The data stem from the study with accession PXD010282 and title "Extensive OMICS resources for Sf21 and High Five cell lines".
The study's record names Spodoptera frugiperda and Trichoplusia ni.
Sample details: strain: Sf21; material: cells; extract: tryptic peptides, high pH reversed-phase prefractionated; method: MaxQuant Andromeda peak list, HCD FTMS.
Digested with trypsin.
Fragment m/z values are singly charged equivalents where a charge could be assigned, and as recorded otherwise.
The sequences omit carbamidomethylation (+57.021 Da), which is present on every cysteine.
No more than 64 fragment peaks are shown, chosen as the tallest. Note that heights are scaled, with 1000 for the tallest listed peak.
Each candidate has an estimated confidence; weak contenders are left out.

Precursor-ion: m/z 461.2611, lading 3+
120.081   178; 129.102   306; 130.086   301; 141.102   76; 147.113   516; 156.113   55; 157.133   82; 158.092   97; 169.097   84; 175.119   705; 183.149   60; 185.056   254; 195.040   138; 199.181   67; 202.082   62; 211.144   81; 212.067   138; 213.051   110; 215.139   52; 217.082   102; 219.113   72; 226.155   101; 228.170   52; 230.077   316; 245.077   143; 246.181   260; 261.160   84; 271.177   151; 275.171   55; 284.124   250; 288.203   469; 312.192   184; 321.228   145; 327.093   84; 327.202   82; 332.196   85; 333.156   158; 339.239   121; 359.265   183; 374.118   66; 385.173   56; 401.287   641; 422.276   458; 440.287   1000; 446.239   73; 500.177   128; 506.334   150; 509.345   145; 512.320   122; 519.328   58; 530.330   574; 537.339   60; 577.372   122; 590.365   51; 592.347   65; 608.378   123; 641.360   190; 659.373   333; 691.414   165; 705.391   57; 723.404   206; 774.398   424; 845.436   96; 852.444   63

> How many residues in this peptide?
12 residues in total.

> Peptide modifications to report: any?
No, there is none to report.

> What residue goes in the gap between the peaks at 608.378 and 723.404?
Gap: 115.026 | Match: aspartate (D) | Residue mass: 115.027

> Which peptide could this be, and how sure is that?
KPLTPADEELLR
Probability correct: 0.99

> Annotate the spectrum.
ion	m/z
int. PA-CO	141.102
y1-NH3	158.092
int. PA	169.097
y1	175.119
int. PL-CO	183.149
int. PL	211.144
int. LT	215.139
int. DE-CO	217.082
b2	226.155
int. DE	245.077
y2-NH3	271.177
int. PAD	284.124
y2	288.203
int. PLT	312.192
b3-H2O	321.228
b3	339.239
int. DEE	374.118
int. TPAD	385.173
y3	401.287
b4-H2O	422.276
b4	440.287
a5	509.345
y4-H2O	512.320
b5-H2O	519.328
y4	530.330
b5	537.339
b6-H2O	590.365
b6	608.378
y5-H2O	641.360
y5	659.373
b7-H2O	705.391
b7	723.404
y6	774.398
y7	845.436
b8	852.444

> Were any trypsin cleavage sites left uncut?
None.

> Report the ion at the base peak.
m/z 440.287 is labelled b4, which refers to the first 4 residues (KPLT), charge 1+.

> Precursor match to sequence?
m/z (calc) = 461.2610; error = +0.1 ppm.